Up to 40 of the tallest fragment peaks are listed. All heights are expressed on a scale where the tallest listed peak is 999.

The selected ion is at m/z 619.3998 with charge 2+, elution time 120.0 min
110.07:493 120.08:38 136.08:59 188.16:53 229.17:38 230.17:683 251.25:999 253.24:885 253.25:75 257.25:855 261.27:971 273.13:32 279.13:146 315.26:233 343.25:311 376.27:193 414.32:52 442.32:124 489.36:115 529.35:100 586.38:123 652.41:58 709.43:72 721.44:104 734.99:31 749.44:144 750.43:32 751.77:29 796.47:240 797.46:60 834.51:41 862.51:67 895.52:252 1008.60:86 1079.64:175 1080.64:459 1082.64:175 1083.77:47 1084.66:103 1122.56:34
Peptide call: [TMT6plex]-LVSGYLK[TMT6plex], probability 99%
PTMs: a TMT 6/10/11-plex tag on the N-terminus and a TMT 6/10/11-plex tag on K7
Intensity explained: 28%
Backbone bonds with an ion: 6 of 6
Protein: Phosphoacetylglucosamine mutase (MGAL_10B002635, A0A8B6DE11)
Residues: 536-542
Organism: Mytilus galloprovincialis
Observed mass: 1236.785 Da
Identified fragments:
- 376.27: y1
- 489.36: y2
- 796.47: y5
- 343.25: b1
- 442.32: b2
- 529.35: b3
- 586.38: b4
- 749.44: b5
- 315.26: a1
- 414.32: a2
- 721.44: a5
- 136.08: immonium Y
- 230.17: whole tag

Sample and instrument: Species of origin: Mytilus galloprovincialis. The sample: run type: fraction series; material: gills; mixed conditions: control, solvent control (acetone) and TDCPP 10 µg/L at 7 and 28 days; extract: high pH reversed-phase peptide fraction; fraction: fraction 7. Proteolysis: trypsin. MS/MS acquired on LTQ Orbitrap Elite.